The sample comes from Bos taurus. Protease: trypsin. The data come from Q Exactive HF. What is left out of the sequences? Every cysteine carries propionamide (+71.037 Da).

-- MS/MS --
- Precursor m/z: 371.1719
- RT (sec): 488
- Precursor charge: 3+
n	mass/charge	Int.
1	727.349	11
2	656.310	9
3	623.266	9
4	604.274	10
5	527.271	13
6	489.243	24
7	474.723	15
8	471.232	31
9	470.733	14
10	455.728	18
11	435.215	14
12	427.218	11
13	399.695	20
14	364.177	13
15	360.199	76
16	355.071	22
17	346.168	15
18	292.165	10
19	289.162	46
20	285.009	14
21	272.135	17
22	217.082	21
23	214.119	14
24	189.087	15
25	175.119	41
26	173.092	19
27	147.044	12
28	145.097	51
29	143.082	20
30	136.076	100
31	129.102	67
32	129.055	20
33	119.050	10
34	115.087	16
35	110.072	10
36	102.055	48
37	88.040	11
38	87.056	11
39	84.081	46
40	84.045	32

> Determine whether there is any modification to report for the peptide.
None to report.

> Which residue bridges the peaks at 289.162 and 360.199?
Spacing 71.037 -> alanine (A), residue mass 71.037.

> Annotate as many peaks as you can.
175.119: y1
289.162: y2
360.199: y3
489.243: y4
604.274: y5
474.723: y8++
292.165: b2
623.266: b5
272.135: y2-NH3
471.232: y4-H2O
84.045: imm. E-H2O
84.081: imm. K-NH3
87.056: imm. N
88.040: imm. D
102.055: imm. E
136.076: imm. Y

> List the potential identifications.
- YKSEDEANR (confidence 99%)

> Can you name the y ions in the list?
y1, y2, y3, y4, y5 and y8.